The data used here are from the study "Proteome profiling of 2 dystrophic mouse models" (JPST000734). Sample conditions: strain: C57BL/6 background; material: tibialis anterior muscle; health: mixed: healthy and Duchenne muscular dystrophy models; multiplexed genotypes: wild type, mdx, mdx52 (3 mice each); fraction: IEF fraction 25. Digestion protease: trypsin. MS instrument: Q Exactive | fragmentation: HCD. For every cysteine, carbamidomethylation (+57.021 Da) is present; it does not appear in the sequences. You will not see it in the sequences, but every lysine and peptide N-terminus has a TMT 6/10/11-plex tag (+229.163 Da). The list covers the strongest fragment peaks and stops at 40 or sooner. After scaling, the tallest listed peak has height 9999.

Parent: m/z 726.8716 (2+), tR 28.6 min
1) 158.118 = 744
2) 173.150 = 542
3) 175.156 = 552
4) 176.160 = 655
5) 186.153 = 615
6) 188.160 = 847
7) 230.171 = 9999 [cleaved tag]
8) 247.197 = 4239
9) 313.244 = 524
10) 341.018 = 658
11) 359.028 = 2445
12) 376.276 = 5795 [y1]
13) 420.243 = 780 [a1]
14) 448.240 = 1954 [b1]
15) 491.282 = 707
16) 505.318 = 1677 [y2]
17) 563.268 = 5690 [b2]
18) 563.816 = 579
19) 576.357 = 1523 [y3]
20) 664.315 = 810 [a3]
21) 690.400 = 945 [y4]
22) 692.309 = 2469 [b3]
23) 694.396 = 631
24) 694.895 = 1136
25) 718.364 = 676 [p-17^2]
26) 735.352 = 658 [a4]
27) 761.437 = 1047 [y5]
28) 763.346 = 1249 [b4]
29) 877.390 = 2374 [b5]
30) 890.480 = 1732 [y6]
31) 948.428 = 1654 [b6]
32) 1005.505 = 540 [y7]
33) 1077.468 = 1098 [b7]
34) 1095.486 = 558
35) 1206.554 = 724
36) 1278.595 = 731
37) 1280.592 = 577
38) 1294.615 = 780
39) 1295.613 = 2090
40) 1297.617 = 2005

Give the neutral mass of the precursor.
Neutral mass: 1451.729 Da; formula: (m/z − 1.00728) × 2.

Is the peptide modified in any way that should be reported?
Yes, report dioxidation on W1.

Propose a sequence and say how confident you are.
W[Dioxidation]DEANAEK
Certainty: 0.90
Close rivals: none in contention

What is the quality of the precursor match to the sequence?
The deviation from the calculated m/z of 726.8722 is -0.8 ppm.

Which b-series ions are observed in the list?
b1, b2, b3, b4, b5, b6 and b7.

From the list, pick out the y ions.
y1, y2, y3, y4, y5, y6 and y7.

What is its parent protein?
Oxysterol-binding protein 1 (Osbp, Q3B7Z2), residues 727 to 734.